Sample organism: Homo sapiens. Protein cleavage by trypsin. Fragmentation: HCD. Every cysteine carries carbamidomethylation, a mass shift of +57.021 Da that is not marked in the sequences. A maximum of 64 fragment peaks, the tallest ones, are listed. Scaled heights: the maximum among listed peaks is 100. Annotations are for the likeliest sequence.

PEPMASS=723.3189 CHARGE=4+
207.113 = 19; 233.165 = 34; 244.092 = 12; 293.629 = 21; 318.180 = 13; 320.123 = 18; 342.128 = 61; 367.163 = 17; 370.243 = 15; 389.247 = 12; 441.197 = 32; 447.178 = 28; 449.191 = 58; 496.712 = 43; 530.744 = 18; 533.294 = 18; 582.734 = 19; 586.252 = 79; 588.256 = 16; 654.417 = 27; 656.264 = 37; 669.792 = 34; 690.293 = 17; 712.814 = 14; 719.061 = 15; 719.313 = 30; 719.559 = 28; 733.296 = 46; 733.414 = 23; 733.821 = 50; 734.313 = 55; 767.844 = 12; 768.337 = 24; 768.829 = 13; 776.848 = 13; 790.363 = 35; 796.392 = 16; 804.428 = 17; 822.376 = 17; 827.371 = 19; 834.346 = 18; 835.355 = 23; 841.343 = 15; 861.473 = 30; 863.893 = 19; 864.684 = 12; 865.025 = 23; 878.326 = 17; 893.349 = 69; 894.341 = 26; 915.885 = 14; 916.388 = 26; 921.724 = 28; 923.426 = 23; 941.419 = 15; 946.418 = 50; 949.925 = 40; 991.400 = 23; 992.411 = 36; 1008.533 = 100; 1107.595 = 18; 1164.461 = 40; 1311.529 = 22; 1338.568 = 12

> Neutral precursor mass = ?
2889.246 Da. Working: subtract the proton mass 1.00728 from the m/z, then multiply by 4.

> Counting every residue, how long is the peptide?
It has 23 residues.

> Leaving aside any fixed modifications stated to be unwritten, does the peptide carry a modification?
Yes, this peptide carries deamidation on N11.

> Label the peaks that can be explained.
586.252 = y4 | 893.349 = y6 | 449.191 = y3 | 733.821 = b12 2+ | 496.712 = y7 2+ | 949.925 = b16 2+ | 1164.461 = y9 | 656.264 = y10 2+ | 992.411 = y7 | 790.363 = b13 2+ | 669.792 = b11 2+ | 719.313 = precursor-NH3 4+ isotope | 719.559 = precursor-NH3 4+ 2nd isotope | 447.178 = y6 2+ | 916.388 = y14 2+ isotope | 768.337 = y12-NH3 2+ | 923.426 = b8 | 865.025 = y20 3+ isotope | 1311.529 = y10 | 293.629 = y4 2+ | 582.734 = y9 2+ | 863.893 = b14 2+ | 530.744 = b9 2+ | 320.123 = internal-FGD | 834.346 = y13 2+ | 822.376 = b7 | 367.163 = y5 2+ | 690.293 = y16 3+ | 719.061 = precursor-NH3 4+ | 941.419 = b16-NH3 2+ | 370.243 = b4 | 915.885 = y14 2+ | 712.814 = y11 2+ | 776.848 = y12 2+ | 318.180 = internal-LFG | 1338.568 = b11 | 767.844 = y12-H2O 2+ | 244.092 = internal-N[Deamidated]Q | 864.684 = y20 3+

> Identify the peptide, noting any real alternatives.
KGLAYCETHYN[Deamidated]QLFGDVCFHCNR
Estimated confidence: 98%
Other candidates: none

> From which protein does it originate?
LIM and senescent cell antigen-like-containing domain protein 1 (LIMS1, P48059), residues 235 to 257.

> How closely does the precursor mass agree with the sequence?
The calculated m/z is 723.3178, so the error is +1.5 ppm.

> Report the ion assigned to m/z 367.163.
Peak m/z 367.163 -> y5 2+: the last 5 residues (FHCNR), charge 2+.

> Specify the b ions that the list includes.
b4, b7, b8, b9, b11, b12, b13, b14 and b16.